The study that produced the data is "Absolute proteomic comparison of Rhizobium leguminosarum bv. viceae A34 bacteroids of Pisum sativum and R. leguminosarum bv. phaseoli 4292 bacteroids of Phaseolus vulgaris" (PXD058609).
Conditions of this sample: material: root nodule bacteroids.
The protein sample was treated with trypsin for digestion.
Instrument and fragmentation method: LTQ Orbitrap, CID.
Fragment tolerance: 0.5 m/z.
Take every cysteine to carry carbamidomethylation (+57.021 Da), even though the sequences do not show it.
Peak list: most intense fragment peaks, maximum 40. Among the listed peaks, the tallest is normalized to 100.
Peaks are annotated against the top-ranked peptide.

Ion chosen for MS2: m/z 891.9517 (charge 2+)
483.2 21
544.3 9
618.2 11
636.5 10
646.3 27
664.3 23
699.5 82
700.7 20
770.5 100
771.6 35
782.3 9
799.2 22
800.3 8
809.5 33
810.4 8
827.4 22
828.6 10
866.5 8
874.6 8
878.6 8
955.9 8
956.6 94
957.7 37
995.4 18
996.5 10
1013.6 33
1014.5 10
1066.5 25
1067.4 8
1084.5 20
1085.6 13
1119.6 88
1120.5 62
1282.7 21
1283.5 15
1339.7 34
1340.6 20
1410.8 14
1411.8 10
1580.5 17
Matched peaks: 699.5 y7, 770.5 y8, 956.6 y9, 1119.6 y10, 1282.7 y11, 1339.7 y12, 1410.8 y13, 799.2 y14(2+), 664.3 b6, 827.4 b7, 1013.6 b8, 1084.5 b9, 483.2 b5-H2O, 646.3 b6-H2O, 995.4 b8-H2O, 1066.5 b9-H2O, 771.6 y8 iso1, 957.7 y9 iso1, 996.5 b8-H2O iso1, 1014.5 b8 iso1, 1067.4 b9-H2O iso1, 1085.6 b9 iso1, 1120.5 y10 iso1, 1283.5 y11 iso1, 1340.6 y12 iso1, 1411.8 y13 iso1
Hits:
#1 EGWAGYYWAPTALLGK | 0.99
Calculated mass: 1781.8777 Da; Matched intensity: 84%; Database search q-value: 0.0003; Neutral mass: 1781.889 Da; Residues the ladder does not order: E1-G2, P10-K16